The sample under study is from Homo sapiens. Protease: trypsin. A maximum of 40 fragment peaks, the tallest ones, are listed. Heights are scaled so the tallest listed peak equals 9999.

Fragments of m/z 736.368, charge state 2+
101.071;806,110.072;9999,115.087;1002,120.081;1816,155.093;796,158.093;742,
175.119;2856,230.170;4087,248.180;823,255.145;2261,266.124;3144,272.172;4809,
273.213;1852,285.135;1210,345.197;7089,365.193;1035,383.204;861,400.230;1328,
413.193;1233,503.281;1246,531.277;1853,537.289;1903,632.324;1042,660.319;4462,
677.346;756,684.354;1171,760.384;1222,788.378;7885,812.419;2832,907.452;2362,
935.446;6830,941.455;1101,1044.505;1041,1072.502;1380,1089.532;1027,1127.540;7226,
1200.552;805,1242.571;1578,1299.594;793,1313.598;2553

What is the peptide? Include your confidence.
{"(tmt)-DWEQFHQPR": "almost certain"}

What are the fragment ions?
m/z 110.072: immonium H
m/z 788.378: b4
m/z 1127.540: y8
m/z 345.197: b1
m/z 935.446: b5
m/z 272.172: y2
m/z 660.319: b3
m/z 230.170: cleaved tag
m/z 266.124: internal-HQ
m/z 175.119: y1
m/z 812.419: y6
m/z 907.452: a5
m/z 255.145: y2-NH3
m/z 537.289: y4
m/z 531.277: b2
m/z 120.081: immonium F
m/z 1072.502: b6
m/z 400.230: y3
m/z 503.281: a2
m/z 413.193: internal-QFH
m/z 760.384: a4
m/z 285.135: internal-FH
m/z 684.354: y5
m/z 941.455: y7
m/z 632.324: a3
m/z 1044.505: a6
m/z 383.204: y3-NH3
m/z 101.071: immonium Q
m/z 158.093: y1-NH3